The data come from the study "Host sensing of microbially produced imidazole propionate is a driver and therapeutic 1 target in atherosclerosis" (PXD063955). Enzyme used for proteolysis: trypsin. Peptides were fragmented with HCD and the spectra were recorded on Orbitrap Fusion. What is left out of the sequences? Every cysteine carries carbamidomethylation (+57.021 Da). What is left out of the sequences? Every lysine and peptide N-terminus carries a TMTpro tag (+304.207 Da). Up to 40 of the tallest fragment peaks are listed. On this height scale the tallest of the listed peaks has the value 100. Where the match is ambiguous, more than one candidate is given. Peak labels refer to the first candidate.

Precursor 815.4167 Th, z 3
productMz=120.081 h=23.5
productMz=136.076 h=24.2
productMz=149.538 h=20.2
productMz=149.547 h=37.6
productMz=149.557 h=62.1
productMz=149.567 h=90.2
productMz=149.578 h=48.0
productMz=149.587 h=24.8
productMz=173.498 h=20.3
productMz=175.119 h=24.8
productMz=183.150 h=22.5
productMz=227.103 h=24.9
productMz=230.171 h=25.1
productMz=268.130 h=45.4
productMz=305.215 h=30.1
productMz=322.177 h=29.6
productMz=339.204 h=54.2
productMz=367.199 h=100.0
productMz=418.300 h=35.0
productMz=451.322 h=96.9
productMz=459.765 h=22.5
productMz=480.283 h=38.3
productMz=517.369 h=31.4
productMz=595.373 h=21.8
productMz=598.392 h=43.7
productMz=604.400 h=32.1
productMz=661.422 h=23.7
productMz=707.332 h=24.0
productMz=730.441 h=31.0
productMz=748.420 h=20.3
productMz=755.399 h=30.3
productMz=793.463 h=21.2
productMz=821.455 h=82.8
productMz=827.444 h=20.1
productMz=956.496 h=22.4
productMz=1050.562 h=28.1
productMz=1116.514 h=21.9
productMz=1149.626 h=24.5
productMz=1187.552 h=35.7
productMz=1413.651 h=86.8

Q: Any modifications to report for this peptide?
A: None.

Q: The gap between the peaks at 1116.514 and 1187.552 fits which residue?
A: Difference 71.038, in line with alanine (A) (residue mass 71.037).

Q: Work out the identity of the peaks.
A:
175.119  y1 +R
827.444  y6
1116.514  y8 +CE
1187.552  y9 +A
1413.651  y11 +PE
707.332  y11++
418.300  b1 +I
517.369  b2 +V
604.400  b3 +S
661.422  b4 +G
821.455  b5 +C
793.463  a5
136.076  imm. Y
305.215  tag ion

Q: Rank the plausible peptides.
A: IVSGCPLPEACELYYVNR
Confidence: secure, 99%
Competing matches: n/a

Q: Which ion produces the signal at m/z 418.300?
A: That peak, m/z 418.300, is b1: the first residue (I), charge 1+.

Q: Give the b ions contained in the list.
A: b1, b2, b3, b4 and b5.

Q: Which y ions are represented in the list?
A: y1, y6, y8, y9 and y11.

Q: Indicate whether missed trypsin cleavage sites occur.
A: Zero missed sites.